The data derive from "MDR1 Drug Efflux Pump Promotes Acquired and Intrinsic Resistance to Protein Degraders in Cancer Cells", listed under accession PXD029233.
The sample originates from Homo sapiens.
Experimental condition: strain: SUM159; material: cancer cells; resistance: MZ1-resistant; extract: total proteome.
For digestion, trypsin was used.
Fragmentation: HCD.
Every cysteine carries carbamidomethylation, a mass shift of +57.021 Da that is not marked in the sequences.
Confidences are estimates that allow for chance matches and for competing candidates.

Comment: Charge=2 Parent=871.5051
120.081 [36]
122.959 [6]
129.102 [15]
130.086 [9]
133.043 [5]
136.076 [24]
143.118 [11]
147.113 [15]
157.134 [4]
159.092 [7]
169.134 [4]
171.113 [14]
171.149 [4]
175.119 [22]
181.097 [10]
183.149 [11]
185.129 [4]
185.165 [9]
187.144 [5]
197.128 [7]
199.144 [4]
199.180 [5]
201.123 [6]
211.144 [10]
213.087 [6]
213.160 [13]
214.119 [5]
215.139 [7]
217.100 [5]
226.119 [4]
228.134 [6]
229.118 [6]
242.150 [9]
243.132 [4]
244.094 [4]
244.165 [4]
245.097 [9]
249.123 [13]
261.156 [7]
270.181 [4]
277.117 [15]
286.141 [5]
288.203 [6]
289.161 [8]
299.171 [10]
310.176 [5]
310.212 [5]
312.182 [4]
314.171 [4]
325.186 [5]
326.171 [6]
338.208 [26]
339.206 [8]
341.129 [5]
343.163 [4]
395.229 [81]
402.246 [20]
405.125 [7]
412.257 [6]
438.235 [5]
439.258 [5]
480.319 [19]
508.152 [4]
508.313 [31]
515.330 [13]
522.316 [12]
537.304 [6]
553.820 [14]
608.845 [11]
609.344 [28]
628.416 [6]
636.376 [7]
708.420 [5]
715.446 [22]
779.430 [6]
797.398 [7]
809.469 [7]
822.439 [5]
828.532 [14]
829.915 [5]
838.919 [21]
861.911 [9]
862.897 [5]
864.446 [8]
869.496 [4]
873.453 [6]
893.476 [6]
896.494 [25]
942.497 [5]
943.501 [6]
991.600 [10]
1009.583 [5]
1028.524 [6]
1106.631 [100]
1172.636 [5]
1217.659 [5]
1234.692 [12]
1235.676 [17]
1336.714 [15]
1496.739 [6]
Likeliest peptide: [-17.0265]-QLLGLQPISTVSPLHR [0.99]
Mods: cyclisation to pyroglutamate on the N-terminus
Elemental formula: C79H132N22O22
Calculated mass: 1740.9887 Da
Cleavages seen: 12 of 15
Order not shown by the fragments: Q1-L3, P13-L14
Peaks accounted for: 175.119 is y_1, 312.182 is y_2, 522.316 is y_4, 609.344 is y_5, 708.420 is y_6, 809.469 is y_7, 896.494 is y_8, 1009.583 is y_9, 1106.631 is y_10, 553.820 is y_10++, 1234.692 is y_11, 338.208 is b_3, 395.229 is b_4, 508.313 is b_5, 636.376 is b_6, 1217.659 is y_11-NH3, 608.845 is y_11-H2O++, 197.128 is a_2, 310.212 is a_3, 480.319 is a_5, 299.171 is int. GLQ, 412.257 is int. LGLQ
Further peaks fit a co-eluting peptide: M[+15.9949]PCTEDYLSLILNR (2+, m/z 870.92): 245.097 is b_2, 289.161 is y_2, 402.246 is y_3, 405.125 is b_3, 515.330 is y_4, 628.416 is y_5, 715.446 is y_6, 828.532 is y_7, 991.600 is y_8, 1336.714 is y_11, 1496.739 is y_12